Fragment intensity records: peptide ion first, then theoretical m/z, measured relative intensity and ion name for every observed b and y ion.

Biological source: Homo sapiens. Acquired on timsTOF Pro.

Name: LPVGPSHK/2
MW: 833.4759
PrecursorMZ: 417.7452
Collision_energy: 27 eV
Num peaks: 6
284.172 54 y2
367.234 51 b4
468.257 45 y4
525.278 42 y5
624.346 100 y6
721.399 67 y7

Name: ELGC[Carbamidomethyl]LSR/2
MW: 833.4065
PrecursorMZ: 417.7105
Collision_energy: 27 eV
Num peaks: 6
243.134 47 b2
262.151 39 y2
375.235 59 y3
535.266 73 y4
592.287 100 y5
705.371 21 y6

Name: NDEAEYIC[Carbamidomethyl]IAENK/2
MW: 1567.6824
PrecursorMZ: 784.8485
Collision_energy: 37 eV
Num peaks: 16
230.077 83 b2
261.156 76 y2
359.120 77 b3
390.198 47 y3
430.157 48 b4
461.235 39 y4
559.199 71 b5
574.320 34 y5
722.263 58 b6
734.350 85 y6
835.347 33 b7
847.434 100 y7
1010.498 29 y8
1139.540 17 y9
1210.577 29 y10
1339.620 27 y11

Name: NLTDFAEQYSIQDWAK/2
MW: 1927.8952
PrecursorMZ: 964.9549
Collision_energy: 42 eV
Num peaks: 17
404.229 49 y3
444.209 74 b4
519.256 88 y4
591.277 39 b5
647.315 53 y5
662.314 53 b6
760.399 55 y6
791.357 73 b7
847.431 82 y7
919.416 77 b8
1010.494 58 y8
1082.479 34 b9
1138.553 100 y9
1267.595 52 y10
1282.595 89 b11
1338.632 17 y11
1600.728 36 y13

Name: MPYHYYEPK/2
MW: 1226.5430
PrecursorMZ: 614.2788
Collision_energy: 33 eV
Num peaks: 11
244.166 98 y2
373.208 59 y3
392.164 100 b3
529.223 12 b4
536.271 47 y4
692.286 29 b5
699.335 27 y5
836.394 46 y6
855.349 35 b6
984.392 34 b7
999.457 26 y7

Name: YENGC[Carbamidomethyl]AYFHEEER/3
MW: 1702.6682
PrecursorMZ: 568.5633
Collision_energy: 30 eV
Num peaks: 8
433.204 44 y3
562.247 30 y4
620.756 100 y9++
636.243 56 b10++
699.306 34 y5
706.288 29 y11++
846.374 39 y6
1240.505 40 y9